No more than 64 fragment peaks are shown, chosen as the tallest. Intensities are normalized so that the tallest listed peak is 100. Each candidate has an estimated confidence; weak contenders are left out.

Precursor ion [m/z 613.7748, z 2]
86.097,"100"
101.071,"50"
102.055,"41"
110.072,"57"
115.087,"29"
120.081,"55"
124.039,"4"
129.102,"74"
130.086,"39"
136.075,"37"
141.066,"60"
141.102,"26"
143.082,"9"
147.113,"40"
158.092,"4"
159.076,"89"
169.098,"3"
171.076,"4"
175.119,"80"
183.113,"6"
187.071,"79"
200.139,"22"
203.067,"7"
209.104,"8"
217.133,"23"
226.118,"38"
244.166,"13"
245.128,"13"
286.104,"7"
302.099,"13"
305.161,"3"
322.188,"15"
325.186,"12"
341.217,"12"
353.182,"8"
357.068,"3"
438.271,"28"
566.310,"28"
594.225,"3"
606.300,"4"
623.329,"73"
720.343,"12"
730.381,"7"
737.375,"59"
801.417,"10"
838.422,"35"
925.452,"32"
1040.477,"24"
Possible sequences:
  GEDSTNGPFFR (0.99)
Molecular formula: C53H75N15O19
Monoisotopic mass: 1225.5364 Da
Mass error: -1.1 ppm
Bonds covered: 8 of 10
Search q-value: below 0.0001
Order not fixed by the main ion series: G1-E2, P8-F9
Ions assigned: 159.076 a2; 175.119 y1; 187.071 b2; 623.329 y5; 737.375 y6; 120.081 Imm-F; 102.055 Imm-E; 838.422 y7; 925.452 y8; 566.310 y4; 1040.477 y9; 217.133 int(PF-CO); 322.188 y2; 302.099 b3; 245.128 int(PF); 720.343 y6-NH3; 203.067 int(DS); 606.300 y5-NH3; 158.092 y1-NH3; 305.161 y2-NH3

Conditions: Sample from Arabidopsis thaliana. Recorded for this sample: strain: Col-0; material: roots; treatment: naphthyl acetic acid; dose: 5 µM; time: 3 days after treatment (17 days growth); medium: 0.3x Murashige and Skoog, 1% sucrose, liquid; extract: anti-GFP co-immunoprecipitation of crosslinked microsomes. Protease used: trypsin. Tandem mass spectra were obtained on Q Exactive.